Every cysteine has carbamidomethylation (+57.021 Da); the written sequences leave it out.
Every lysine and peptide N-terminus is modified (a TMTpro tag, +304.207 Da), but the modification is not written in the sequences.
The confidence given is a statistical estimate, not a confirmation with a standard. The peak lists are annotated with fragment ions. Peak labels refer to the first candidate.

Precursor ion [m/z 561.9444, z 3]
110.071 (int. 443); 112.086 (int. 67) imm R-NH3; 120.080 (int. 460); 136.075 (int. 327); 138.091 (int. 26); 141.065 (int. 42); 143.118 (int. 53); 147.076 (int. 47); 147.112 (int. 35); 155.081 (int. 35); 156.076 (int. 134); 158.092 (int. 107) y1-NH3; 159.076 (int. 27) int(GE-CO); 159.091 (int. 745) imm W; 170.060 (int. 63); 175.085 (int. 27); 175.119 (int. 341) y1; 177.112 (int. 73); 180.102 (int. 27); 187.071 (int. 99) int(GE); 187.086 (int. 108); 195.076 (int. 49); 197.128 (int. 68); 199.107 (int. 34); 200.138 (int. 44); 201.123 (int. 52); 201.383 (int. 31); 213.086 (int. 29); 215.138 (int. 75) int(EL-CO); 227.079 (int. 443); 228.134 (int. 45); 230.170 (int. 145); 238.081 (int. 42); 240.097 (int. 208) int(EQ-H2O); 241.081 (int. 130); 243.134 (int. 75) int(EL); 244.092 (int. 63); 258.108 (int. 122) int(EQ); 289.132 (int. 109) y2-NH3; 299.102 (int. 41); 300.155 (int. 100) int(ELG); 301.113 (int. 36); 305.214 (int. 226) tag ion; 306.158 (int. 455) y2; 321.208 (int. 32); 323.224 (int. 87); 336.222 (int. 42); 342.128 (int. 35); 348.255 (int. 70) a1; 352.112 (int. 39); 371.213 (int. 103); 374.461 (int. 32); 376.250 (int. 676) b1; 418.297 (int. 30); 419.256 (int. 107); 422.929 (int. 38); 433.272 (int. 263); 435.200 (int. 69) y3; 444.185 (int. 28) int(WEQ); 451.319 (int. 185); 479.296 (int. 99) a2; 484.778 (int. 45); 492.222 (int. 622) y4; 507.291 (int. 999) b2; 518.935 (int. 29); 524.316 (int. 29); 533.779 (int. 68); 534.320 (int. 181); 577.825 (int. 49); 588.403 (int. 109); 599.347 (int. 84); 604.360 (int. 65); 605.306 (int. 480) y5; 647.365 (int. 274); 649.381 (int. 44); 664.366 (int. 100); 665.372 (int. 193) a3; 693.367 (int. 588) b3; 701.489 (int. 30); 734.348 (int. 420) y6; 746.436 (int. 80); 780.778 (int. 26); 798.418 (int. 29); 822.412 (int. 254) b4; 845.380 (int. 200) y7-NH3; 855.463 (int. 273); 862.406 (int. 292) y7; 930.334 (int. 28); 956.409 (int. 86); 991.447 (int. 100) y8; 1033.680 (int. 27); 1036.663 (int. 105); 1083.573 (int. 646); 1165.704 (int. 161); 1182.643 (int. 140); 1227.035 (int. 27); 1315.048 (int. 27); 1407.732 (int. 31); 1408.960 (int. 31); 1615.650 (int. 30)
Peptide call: AMWEQELGEMR
Probability correct: 99%
Mods: only the fixed ones
Calculated monoisotopic mass: 1682.8081 Da
Precursor mass error: +1.9 ppm
Explained intensity: 53%
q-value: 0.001
Residues the ladder does not order: none

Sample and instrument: Digestion: trypsin. Instrument of acquisition: Orbitrap Exploris 480. Charge deconvolution was applied to those fragments whose charge was readable.